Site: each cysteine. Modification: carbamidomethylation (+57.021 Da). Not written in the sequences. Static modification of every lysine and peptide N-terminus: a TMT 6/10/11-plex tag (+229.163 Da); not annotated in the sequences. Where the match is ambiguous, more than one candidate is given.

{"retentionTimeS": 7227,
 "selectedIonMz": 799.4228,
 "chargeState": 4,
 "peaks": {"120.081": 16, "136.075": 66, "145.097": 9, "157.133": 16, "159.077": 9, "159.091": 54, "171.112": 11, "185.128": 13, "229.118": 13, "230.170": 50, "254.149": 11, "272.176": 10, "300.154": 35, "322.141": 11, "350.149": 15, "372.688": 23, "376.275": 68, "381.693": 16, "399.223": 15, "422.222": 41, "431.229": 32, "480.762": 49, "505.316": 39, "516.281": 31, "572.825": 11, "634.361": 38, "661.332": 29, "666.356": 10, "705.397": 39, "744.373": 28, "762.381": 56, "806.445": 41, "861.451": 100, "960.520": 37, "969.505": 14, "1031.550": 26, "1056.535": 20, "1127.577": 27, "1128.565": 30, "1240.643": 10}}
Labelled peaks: b6 = 861.451; y1 = 376.275; immonium Y = 136.075; b5 = 762.381; immonium W = 159.091; whole tag = 230.170; y2 = 505.316; y3 = 634.361; b7 = 960.520; int(ALD) = 300.154; b4 = 661.332; b5-H2O = 744.373; b8 = 1031.550; int(AL-CO) = 157.133; int(YW) = 350.149; int(VALD) = 399.223; int(AL) = 185.128; int(LD) = 229.118; int(SAY) = 322.141; int(VA) = 171.112; int(SA) = 159.077
Candidate: STQDTVVALDALSAYWIASHTTEEK
How sure: 90%
Not ruled out: none found
Elemental formula: C136[13C]8H226N32[15N]2O47 | Calculated monoisotopic mass: 3193.6549 Da | Precursor error: +2.3 ppm | Residues the ladder does not order: S1-D4, L9-T22

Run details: The sample under study is from Bos taurus. Recorded for this sample: strain: Holstein; material: blood plasma. The digestion used trypsin. Note that the instrument was Q Exactive Plus.